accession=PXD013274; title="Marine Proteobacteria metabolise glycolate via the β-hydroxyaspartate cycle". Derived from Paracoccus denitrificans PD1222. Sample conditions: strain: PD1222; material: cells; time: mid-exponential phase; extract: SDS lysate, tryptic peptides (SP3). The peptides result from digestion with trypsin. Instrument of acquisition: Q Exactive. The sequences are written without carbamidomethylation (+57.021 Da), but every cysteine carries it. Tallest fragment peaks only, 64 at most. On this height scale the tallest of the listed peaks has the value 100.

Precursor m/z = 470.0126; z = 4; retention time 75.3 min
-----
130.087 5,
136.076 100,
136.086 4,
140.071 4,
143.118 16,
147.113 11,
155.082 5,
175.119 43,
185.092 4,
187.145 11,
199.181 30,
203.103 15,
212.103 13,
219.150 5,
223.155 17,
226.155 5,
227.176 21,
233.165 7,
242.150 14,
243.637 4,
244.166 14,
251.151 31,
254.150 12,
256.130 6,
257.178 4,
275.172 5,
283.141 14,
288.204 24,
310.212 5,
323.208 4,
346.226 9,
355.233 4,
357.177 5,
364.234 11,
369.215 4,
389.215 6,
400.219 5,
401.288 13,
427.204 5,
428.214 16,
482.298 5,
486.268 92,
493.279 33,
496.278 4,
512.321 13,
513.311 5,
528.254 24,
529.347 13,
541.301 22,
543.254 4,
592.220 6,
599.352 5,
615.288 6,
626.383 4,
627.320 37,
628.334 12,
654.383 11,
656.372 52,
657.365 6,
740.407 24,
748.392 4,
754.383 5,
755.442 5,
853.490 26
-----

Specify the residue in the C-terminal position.
Residue: arginine (R).

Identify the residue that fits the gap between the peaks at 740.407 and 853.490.
Gap: 113.083 | Match: leucine or isoleucine (L/I) | Residue mass: 113.084

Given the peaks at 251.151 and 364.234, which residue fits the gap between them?
For a gap of 113.083, the match is leucine or isoleucine (L/I), with residue mass 113.084.

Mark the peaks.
{"imm Y": 136.076, "y(1)+": 175.119, "y(5)+": 627.320, "b(4)+": 493.279, "b(2)+": 251.151, "y(7)+": 853.490, "y(4)+": 528.254, "y(6)+": 740.407, "a(2)+": 223.155, "b(3)+": 364.234, "b(3)-H2O+": 346.226, "PGT internal": 256.130, "y(3)+": 427.204, "PGTIL internal": 482.298, "PGTI internal": 369.215}

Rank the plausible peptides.
HLIEYPGTILIVTHDR
Match confidence: 99%
Further peaks fit a co-eluting peptide: LIADAGLVGLPNAGK (3+, m/z 470.28): y(1)+ 147.113, b(2)+ 227.176, y(3)+ 275.172, y(4)+ 389.215, y(5)+ 486.268, b(6)+ 541.301, y(6)+ 599.352, b(7)+ 654.383, y(7)+ 656.372, y(8)+ 755.442